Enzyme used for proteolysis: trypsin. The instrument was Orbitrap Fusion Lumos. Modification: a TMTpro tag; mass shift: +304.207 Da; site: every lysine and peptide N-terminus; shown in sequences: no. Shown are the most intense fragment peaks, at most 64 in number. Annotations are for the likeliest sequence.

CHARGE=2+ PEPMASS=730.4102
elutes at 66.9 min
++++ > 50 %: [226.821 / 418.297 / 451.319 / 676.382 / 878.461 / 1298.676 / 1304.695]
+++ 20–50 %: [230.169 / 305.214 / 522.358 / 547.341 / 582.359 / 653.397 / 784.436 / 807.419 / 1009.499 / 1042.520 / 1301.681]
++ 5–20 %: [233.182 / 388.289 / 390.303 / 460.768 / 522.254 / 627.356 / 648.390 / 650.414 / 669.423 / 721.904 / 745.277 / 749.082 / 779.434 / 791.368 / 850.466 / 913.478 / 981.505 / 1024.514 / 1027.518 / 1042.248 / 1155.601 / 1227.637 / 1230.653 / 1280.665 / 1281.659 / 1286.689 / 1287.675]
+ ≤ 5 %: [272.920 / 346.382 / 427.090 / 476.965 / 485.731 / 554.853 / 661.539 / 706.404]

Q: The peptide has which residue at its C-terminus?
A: Lysine, i.e. K.

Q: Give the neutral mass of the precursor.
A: It is 1458.806 Da, since (m/z − 1.00728) × 2 gives that value.

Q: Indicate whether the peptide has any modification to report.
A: Yes; deamidation on Q2.

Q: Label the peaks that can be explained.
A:
- 305.214: intact tag
- 390.303: a1
- 418.297: b1
- 451.319: y1
- 547.341: b2
- 582.359: y2
- 648.390: a3
- 653.397: y3
- 676.382: b3
- 784.436: y4
- 807.419: b4
- 850.466: a5
- 878.461: b5
- 913.478: y5
- 981.505: a6
- 1009.499: b6
- 1024.514: y6-H2O
- 1042.520: y6

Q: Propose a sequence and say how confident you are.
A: LQ(+0.98)EMAMK, probability 99%